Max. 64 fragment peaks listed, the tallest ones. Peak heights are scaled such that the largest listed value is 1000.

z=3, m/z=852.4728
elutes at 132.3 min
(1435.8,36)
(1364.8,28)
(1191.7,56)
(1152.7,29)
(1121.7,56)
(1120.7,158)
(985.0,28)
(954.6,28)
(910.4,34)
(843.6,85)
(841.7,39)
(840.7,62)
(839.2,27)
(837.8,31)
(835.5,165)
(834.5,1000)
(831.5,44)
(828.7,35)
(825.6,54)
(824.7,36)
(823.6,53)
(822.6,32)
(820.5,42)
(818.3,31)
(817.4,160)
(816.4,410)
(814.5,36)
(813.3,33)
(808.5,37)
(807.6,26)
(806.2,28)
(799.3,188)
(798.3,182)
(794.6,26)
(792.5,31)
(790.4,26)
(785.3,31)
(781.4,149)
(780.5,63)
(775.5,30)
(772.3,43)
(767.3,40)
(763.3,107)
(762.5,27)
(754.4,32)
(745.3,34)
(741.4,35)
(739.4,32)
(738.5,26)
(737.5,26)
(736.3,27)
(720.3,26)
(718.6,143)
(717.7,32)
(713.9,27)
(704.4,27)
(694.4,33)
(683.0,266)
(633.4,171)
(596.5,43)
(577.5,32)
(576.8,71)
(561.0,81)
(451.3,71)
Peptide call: (tmtpro)-DAAWYQLLVAPLSEDQK(tmtpro) (confidence 0.90)
Modified residues: a TMTpro tag on the N-terminus and a TMTpro tag on K17
Mass error: +1.5 ppm
Cleavages seen: 7 of 16
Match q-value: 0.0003
From protein: Importin 8 (Ipo8, A0A0G2K6J6)
Protein positions: 971-987
Neutral mass: 2554.397 Da
Matched peaks:
(1435.8,36) b10
(1364.8,28) b9
(1191.7,56) y8
(1152.7,29) b7
(1121.7,56) y7+i
(1120.7,158) y7
(985.0,28) ?
(954.6,28) ?
(910.4,34) y5
(843.6,85) ?
(841.7,39) ?
(840.7,62) ?
(839.2,27) ?
(837.8,31) ?
(835.5,165) ?
(834.5,1000) ?
(831.5,44) ?
(828.7,35) ?
(825.6,54) ?
(824.7,36) ?
(823.6,53) ?
(822.6,32) ?
(820.5,42) ?
(818.3,31) ?
(817.4,160) ?
(816.4,410) ?
(814.5,36) ?
(813.3,33) ?
(808.5,37) ?
(807.6,26) ?
(806.2,28) ?
(799.3,188) ?
(798.3,182) ?
(794.6,26) ?
(792.5,31) ?
(790.4,26) ?
(785.3,31) ?
(781.4,149) ?
(780.5,63) ?
(775.5,30) ?
(772.3,43) ?
(767.3,40) ?
(763.3,107) ?
(762.5,27) ?
(754.4,32) ?
(745.3,34) ?
(741.4,35) ?
(739.4,32) ?
(738.5,26) ?
(737.5,26) ?
(736.3,27) ?
(720.3,26) ?
(718.6,143) b10^2
(717.7,32) ?
(713.9,27) ?
(704.4,27) ?
(694.4,33) y3
(683.0,266) b9^2
(633.4,171) b8^2
(596.5,43) y8^2
(577.5,32) ?
(576.8,71) ?
(561.0,81) y7^2
(451.3,71) y1

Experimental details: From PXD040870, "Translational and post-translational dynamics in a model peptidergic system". The sample is from Rattus norvegicus. Sample details: strain: Sprague Dawley; material: supraoptic nucleus (neuronal cell bodies); group: treatments mixed within TMT plex: control and 48 h water deprivation; fraction: 12. The sample was digested using trypsin. Instrument used: Orbitrap Fusion Lumos. Fragmentation used: CID. The fragment scans are low resolution (about ±0.5 m/z).